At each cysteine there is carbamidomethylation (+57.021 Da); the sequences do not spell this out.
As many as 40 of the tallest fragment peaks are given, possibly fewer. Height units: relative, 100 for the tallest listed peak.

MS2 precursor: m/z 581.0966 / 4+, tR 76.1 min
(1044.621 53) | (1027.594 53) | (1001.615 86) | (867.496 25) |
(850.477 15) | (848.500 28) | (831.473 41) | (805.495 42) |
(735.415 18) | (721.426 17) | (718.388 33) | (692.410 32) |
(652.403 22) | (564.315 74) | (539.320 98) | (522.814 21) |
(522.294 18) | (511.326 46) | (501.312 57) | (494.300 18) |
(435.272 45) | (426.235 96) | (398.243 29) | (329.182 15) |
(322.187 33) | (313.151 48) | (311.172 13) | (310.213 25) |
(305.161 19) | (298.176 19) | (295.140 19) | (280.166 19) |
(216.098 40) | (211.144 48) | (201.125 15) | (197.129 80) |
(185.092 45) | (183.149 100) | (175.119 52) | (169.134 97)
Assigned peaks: int(PV-CO) 169.134, y(1) 175.119, a(2) 183.149, int(SP) 185.092, int(PV) 197.129, int(LS) 201.125, b(2) 211.144, int(TN) 216.098, int(ISP-H2O) 280.166, int(PTN-H2O) 295.140, int(ISP) 298.176, y(2)-NH3 305.161, int(LPV) 310.213, int(TNI-H2O) 311.172, int(PTN) 313.151, y(2) 322.187, int(TNI) 329.182, a(4) 398.243, b(4) 426.235, y(3) 435.272, a(5) 511.326, b(5)-NH3 522.294, y(8) 2+ 522.814, b(5) 539.320, y(4) 564.315, b(6) 652.403, y(5)-NH3 718.388, b(7)-H2O 721.426, y(5) 735.415, y(6)-NH3 831.473, y(6) 848.500, b(8) 867.496, y(8)-NH3 1027.594, y(8) 1044.621
Peptide: LPTNILSQISPLPVLK[Carbamyl]EIFR [fairly confident, 90%]
Mods: carbamylation on K16; Molecular formula: C108H181N27O29; Theoretical neutral mass: 2320.3519 Da; Precursor error: +2.3 ppm; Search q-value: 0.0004; Measured neutral mass: 2320.357 Da; Order not fixed by the main ion series: L1-P2, T3-N4, S7-Q8, I9-L12, P13-V14

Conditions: Proteins were digested with trypsin. Fragmentation | HCD.